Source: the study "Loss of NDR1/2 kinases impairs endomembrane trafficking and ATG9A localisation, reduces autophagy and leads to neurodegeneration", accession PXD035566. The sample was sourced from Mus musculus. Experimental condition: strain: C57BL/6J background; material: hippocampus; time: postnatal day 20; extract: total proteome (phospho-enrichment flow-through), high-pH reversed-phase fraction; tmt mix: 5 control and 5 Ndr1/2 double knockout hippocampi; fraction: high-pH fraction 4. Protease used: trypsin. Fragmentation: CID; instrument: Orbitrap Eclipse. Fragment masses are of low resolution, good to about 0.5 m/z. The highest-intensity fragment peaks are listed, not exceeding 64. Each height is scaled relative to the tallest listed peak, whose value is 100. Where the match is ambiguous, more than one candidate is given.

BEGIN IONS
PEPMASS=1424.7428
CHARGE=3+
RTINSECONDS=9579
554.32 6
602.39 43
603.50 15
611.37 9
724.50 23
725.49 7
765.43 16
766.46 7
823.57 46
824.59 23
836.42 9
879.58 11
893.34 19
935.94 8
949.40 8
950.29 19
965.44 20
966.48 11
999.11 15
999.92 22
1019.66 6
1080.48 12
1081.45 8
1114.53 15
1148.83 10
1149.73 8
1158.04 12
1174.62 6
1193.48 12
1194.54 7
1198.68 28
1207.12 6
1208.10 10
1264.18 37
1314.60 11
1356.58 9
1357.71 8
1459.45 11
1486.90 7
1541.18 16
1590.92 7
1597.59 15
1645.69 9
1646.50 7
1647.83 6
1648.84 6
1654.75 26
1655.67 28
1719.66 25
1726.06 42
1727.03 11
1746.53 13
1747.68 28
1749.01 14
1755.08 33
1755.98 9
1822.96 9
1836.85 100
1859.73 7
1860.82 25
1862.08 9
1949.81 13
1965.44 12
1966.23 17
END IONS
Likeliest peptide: (+229.16)-NPLGLVPVLENSQGHLVTESVITC(+57.02)EYLDEAYPEK(+229.16)
Certainty: 0.99
PTMs: a TMT 6/10/11-plex tag on the N-terminus, carbamidomethylation on C24 and a TMT 6/10/11-plex tag on K34
Precursor error: -0.3 ppm
Explained intensity: 46%
Protein: Glutathione S-transferase omega-1 (Gsto1, O09131)
Residues: 67-100
Observed mass: 4271.207 Da
Order not fixed by the main ion series: P2-L3, P7-V8, L9-Q13, L16-V17, T18-E19, C24-E25, Y26-L27, P32-K34
Fragment assignments: b6 = 823.57 | y3 = 602.39 | b22++ = 1264.18 | b28++ = 1654.75 | b6 iso1 = 824.59 | b5 = 724.50 | y6 = 965.44 | b15++ = 893.34 | y4 = 765.43 | b19++ = 1114.53 | y3 iso1 = 603.50 | b17++ = 999.11 | y33++ = 1965.44 | y7 = 1080.48 | b20++ = 1158.04 | y6 iso1 = 966.48 | b23++ = 1314.60 | b20-H2O++ = 1148.83 | b4 = 611.37 | y5 = 836.42 | y9 = 1356.58 | y11 = 1645.69 | y9 iso1 = 1357.71 | y7 iso1 = 1081.45 | b5 iso1 = 725.49 | y4 iso1 = 766.46 | y11 iso1 = 1646.50 | b13 = 1590.92 | b14 iso1 = 1648.84 | b3 = 554.32 | b21++ = 1207.12 | b14 = 1647.83 | b8 = 1019.66